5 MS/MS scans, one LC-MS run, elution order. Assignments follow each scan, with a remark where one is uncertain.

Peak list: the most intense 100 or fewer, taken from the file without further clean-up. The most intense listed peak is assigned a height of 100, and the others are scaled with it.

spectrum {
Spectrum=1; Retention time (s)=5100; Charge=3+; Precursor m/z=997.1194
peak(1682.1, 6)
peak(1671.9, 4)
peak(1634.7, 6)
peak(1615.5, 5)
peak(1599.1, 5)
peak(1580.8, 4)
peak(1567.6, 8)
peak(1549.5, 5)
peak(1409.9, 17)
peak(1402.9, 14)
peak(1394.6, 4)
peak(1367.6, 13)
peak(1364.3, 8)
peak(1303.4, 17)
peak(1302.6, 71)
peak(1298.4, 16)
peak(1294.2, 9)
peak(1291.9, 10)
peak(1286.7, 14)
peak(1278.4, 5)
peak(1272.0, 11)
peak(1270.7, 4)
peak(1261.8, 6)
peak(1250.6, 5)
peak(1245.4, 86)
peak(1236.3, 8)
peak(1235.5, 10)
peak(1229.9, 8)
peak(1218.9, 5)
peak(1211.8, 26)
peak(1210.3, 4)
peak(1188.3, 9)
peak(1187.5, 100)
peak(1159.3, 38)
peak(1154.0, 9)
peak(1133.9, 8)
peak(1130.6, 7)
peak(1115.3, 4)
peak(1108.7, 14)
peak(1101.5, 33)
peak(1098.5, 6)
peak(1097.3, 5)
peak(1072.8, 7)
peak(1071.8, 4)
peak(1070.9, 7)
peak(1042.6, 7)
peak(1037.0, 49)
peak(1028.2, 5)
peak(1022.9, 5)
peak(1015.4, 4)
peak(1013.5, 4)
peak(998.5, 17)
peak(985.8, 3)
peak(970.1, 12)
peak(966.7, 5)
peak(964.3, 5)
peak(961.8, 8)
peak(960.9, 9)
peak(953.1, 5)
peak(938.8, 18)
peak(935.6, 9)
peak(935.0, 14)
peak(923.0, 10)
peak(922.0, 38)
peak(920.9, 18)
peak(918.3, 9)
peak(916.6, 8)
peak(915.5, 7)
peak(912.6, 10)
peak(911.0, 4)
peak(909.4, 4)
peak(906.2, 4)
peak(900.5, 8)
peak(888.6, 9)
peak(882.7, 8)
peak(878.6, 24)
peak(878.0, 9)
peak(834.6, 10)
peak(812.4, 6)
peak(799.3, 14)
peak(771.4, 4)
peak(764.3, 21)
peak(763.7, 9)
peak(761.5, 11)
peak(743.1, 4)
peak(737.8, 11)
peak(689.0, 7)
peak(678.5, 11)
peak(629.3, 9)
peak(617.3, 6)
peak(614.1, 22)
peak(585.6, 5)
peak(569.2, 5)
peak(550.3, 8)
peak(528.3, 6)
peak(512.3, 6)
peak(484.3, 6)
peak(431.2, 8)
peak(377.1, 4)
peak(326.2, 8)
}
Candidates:
1. ADAEDDGDEDDSSAAGIERPLVVTESVAR, 80%
Fragment annotation:
- y11++, 614.1
- y12++, 678.5
- y14++, 763.7
- y15++, 799.3
- y16++, 834.6
- y17++, 878.0
- y21++, 1101.5
- y23++, 1187.5
- y25++, 1302.6
- b6, 617.3
- b9, 918.3
- b17, 1634.7
- y18-H2O++, 912.6
- y19-H2O++, 970.1
- y7 or b16++, 761.5
- b12 or y24-H2O++, 1235.5

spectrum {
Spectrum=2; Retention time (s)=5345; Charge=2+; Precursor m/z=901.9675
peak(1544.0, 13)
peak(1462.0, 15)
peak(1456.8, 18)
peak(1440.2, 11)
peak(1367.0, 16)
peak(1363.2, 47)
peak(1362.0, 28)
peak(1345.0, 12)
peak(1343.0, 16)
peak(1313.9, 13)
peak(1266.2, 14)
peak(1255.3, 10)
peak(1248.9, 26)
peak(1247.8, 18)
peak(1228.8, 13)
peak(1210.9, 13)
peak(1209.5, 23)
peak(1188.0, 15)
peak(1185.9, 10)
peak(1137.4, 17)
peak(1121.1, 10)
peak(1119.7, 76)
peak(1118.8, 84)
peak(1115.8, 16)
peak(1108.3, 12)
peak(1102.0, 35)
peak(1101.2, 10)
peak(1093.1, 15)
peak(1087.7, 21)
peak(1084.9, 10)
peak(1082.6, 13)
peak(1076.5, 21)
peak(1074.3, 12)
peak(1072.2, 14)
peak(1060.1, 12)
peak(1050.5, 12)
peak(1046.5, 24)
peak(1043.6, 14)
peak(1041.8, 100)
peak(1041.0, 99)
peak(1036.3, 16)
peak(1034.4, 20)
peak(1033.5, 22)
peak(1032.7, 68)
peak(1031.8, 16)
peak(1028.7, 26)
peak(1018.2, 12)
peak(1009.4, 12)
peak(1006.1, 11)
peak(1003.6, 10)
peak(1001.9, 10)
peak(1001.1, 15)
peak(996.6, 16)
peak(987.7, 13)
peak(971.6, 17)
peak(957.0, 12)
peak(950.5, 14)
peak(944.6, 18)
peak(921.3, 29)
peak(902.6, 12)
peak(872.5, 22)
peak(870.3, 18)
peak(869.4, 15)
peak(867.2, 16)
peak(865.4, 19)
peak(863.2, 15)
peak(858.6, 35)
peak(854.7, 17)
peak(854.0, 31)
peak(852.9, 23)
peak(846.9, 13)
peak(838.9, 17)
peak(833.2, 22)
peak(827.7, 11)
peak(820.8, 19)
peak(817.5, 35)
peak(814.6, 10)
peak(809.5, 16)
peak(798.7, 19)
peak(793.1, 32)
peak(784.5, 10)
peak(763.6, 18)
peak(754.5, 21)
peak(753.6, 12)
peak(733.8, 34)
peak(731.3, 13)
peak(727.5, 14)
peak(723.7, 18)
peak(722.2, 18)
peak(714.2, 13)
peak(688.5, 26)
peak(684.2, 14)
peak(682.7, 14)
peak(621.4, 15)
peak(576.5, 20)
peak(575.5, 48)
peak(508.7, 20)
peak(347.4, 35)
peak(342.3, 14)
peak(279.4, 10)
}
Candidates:
1. VLEVNESSQQ(+0.98)IDLSIK, 75%
2. VLEVNESSQ(+0.98)QIDLSIK, 15%
Positional isomers that this scan does not fully resolve.
Fragment annotation, assuming the first:
- y3, 347.4
- y5, 575.5
- y6, 688.5
- y7, 817.5
- y9, 1032.7
- y10, 1119.7
- y11, 1248.9
- b3, 342.3
- b8, 858.6
- b11, 1228.8
- b13, 1456.8
- b7-H2O, 753.6
- b7-NH3, 754.5
- y5 iso1, 576.5
- y9 iso1, 1033.5

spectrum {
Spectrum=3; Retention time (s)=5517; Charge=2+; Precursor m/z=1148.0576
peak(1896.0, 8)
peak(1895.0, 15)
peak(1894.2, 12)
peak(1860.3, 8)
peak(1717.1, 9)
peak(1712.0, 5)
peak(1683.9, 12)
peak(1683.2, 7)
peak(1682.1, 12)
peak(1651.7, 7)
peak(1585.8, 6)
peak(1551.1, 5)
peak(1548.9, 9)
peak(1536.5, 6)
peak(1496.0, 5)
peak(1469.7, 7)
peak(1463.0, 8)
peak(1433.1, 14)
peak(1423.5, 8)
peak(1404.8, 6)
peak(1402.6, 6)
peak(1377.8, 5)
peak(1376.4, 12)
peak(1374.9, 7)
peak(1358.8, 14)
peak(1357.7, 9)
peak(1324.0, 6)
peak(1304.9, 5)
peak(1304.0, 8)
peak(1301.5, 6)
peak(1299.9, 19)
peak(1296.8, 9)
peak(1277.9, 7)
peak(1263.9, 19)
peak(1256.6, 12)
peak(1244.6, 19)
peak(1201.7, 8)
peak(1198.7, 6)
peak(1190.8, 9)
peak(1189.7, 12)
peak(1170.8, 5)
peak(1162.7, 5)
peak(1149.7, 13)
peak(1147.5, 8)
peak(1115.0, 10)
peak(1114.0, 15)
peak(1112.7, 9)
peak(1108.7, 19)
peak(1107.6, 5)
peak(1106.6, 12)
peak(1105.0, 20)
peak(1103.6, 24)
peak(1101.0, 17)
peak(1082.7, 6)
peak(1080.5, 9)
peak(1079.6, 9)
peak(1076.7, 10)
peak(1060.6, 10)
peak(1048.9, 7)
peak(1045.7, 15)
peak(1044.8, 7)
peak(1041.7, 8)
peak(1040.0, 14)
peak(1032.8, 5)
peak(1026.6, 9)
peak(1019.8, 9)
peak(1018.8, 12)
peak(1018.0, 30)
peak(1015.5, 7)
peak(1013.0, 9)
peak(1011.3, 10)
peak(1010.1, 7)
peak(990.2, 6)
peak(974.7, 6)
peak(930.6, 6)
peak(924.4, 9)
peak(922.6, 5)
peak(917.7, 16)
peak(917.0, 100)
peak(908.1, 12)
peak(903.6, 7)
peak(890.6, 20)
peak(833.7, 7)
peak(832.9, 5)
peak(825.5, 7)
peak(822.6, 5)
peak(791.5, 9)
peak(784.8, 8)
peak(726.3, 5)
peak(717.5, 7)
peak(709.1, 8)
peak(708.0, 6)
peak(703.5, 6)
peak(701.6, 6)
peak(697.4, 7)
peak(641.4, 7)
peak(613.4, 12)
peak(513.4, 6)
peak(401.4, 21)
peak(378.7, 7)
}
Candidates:
1. MESDRTLSALGNEYNPDILR at M+1, 95%
Cleavages seen: 7 of 19
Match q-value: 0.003
Fragment annotation:
- y3, 401.4
- y5, 613.4
- y7, 890.6
- y11, 1304.0
- y12, 1374.9
- y16++, 917.0
- b7, 833.7
- b13, 1404.8
- b15, 1682.1
- b17, 1894.2
- b6-NH3, 703.5
- b8-NH3, 903.6
- b9-NH3, 974.7
- a10, 1076.7
- y11 iso1, 1304.9
- b15 iso1, 1683.2
- b17 iso1, 1895.0

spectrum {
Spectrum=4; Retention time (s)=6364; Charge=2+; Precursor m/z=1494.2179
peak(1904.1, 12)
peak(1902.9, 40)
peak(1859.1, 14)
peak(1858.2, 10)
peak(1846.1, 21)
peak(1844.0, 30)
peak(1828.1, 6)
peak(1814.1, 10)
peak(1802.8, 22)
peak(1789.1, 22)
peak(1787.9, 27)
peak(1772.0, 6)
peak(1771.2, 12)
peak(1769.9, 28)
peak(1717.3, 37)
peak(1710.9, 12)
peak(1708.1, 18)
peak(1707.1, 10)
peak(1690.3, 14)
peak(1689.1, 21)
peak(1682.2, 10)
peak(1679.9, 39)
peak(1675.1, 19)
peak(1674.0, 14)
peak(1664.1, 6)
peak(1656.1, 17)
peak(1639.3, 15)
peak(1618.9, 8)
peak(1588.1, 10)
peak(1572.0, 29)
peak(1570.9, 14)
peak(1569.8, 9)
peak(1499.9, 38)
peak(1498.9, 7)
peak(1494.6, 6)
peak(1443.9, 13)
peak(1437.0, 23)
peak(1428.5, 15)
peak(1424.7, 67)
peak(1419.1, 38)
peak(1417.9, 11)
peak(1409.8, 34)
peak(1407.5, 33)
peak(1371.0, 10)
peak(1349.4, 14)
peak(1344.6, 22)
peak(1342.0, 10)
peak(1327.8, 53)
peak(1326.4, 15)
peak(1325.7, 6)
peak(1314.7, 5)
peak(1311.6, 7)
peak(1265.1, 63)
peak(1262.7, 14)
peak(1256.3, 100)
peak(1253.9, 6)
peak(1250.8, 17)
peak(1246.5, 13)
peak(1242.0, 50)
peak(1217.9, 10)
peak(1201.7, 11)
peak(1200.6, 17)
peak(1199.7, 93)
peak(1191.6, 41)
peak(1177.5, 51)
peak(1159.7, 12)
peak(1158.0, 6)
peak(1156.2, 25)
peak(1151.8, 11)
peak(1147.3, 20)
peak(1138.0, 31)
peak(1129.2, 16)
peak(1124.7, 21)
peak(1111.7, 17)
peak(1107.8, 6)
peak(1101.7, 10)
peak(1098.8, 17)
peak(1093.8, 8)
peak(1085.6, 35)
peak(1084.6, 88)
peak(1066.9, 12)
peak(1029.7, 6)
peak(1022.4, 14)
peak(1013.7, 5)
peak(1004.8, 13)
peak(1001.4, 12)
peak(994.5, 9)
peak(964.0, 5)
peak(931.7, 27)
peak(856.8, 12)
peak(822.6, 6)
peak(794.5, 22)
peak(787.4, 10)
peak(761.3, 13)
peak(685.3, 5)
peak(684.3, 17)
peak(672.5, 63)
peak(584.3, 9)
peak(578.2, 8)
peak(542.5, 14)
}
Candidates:
1. LREGTDALLDDLGEAHHTLHDAFPVED at M+1, 99%
Cleavages seen: 7 of 26
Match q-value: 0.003
Fragment annotation:
- y12, 1417.9
- y16, 1787.9
- y17, 1902.9
- b6, 672.5
- b10, 1084.6
- b11, 1199.7
- b14, 1498.9
- b15, 1569.8
- b17, 1844.0
- b19++, 1029.7
- b10 iso1, 1085.6
- b11 iso1, 1200.6
- y17 iso1, 1904.1

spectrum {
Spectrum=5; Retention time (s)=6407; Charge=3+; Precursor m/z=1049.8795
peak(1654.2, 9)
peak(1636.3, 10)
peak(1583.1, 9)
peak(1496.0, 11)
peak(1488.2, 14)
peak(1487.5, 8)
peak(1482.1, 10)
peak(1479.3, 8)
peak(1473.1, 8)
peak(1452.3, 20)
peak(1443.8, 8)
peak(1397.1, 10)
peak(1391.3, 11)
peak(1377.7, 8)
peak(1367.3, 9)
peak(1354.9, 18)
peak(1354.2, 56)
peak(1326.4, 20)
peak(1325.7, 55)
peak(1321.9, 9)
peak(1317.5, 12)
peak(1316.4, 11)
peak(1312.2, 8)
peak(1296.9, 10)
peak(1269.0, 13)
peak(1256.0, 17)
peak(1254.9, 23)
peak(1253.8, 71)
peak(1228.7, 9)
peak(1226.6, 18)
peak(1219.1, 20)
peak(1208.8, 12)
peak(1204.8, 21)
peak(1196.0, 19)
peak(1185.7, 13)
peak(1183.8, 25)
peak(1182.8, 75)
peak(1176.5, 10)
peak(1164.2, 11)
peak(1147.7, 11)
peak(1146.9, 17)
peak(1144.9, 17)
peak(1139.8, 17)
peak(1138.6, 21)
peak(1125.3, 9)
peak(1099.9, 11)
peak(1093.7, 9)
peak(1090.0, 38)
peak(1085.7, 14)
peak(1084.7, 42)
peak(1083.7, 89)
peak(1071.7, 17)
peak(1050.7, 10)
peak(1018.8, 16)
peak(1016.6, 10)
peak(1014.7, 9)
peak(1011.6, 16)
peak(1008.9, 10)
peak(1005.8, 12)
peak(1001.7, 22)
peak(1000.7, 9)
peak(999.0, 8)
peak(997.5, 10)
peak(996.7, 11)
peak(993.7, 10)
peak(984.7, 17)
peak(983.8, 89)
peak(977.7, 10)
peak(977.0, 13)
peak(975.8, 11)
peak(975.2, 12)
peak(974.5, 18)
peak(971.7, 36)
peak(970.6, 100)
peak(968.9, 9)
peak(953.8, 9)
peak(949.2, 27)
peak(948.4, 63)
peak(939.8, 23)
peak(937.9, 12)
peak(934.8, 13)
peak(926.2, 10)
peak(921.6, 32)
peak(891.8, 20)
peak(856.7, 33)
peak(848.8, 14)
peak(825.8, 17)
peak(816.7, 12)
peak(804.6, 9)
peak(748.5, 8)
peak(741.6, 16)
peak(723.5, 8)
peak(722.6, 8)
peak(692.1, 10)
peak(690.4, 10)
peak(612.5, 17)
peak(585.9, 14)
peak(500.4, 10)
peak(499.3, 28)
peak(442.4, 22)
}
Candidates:
1. AKALDSHVVN(+0.98)GDSTVATNLAVLNDELGPVAR, 75%
2. AKALDSHVVNGDSTVATN(+0.98)LAVLNDELGPVAR, 5%
Positional isomers that this scan does not fully resolve.
Fragment annotation, assuming the first:
- y4, 442.4
- y6, 612.5
- y7, 741.6
- y8, 856.7
- y9, 970.6
- y10, 1083.7
- y11, 1182.8
- y12, 1253.8
- b9, 921.6
- b11, 1093.7
- b12, 1208.8
- b15++, 748.5
- b18++, 891.8
- b19++, 948.4
- b22++, 1090.0
- b23++, 1146.9
- b25++, 1269.0
- b30++, 1487.5
- b5 or y5, 499.3
- b7 or y7-H2O, 723.5
- b20++ or y29+++, 983.8
- b26-H2O++ or y26-H2O++, 1316.4
- y26++ or b26++, 1325.7
- y9 iso1, 971.7
- y10 iso1, 1084.7
- y11 iso1, 1183.8
- y12 iso1, 1254.9

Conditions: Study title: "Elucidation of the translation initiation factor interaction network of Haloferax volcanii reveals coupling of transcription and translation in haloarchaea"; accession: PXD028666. The specimen is from Haloferax volcanii. The study maps the protein-protein interaction network of archaeal translation initiation factors and RNA polymerase subunits in Haloferax volcanii. N-terminally His6-tagged baits were overproduced in deletion or wild-type strains, affinity isolated under high salt, and co-isolated proteins identified by LC-MS/MS, with DHFR-overproducing and empty-vector strains as negative controls, in three biological replicates. Nickel-chelating Sepharose affinity eluates dialyzed, trypsin digested, C18 desalted; nanoLC on 50 cm C18 column, Orbitrap Velos Pro, data-dependent CID or HCD MS/MS; Proteome Discoverer SEQUEST search. Sample details: material: cytoplasmic extract, nickel affinity eluate; extract: His6-tag co-affinity isolation, tryptic digest. Cleavage enzyme: trypsin. Tandem mass spectra were obtained on LTQ Orbitrap Velos by means of CID fragmentation. The fragment scans are low resolution (about ±0.5 m/z).